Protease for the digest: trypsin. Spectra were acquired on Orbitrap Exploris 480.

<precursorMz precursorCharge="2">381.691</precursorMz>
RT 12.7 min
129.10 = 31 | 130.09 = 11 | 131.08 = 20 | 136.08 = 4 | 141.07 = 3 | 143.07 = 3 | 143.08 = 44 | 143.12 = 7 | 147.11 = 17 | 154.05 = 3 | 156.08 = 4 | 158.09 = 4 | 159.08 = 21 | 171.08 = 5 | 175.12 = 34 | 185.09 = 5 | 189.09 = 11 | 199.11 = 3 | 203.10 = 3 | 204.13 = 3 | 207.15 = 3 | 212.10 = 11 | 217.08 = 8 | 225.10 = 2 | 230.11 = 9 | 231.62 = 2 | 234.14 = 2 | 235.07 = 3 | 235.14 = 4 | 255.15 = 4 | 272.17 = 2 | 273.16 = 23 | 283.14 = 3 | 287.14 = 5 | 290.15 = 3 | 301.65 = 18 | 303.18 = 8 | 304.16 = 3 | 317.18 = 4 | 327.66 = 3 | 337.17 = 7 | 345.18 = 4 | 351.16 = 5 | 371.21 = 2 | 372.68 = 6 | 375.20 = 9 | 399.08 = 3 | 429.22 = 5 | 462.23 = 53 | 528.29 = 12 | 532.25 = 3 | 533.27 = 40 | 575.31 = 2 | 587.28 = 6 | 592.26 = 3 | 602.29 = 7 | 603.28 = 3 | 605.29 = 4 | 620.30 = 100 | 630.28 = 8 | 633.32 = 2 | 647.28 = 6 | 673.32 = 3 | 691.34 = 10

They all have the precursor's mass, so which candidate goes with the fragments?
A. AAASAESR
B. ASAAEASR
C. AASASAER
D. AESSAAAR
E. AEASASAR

(C)

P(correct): 99%
Annotated peaks:
- y1, 175.12
- y2, 304.16
- y3, 375.20
- y4, 462.23
- y4^2+, 231.62
- y5, 533.27
- y6, 620.30
- y7, 691.34
- b2, 143.08
- b3, 230.11
- y1-NH3, 158.09
- y2-NH3, 287.14
- y6-H2O, 602.29
- y6-NH3, 603.28
- y6-H2O^2+, 301.65
- y7-H2O, 673.32
- y7-H2O^2+, 337.17
- b3-H2O, 212.10
- b4-H2O, 283.14
- parent-H2O^2+, 372.68
- AS-CO internal, 131.08
- AS-H2O internal, 141.07
- AS internal, 159.08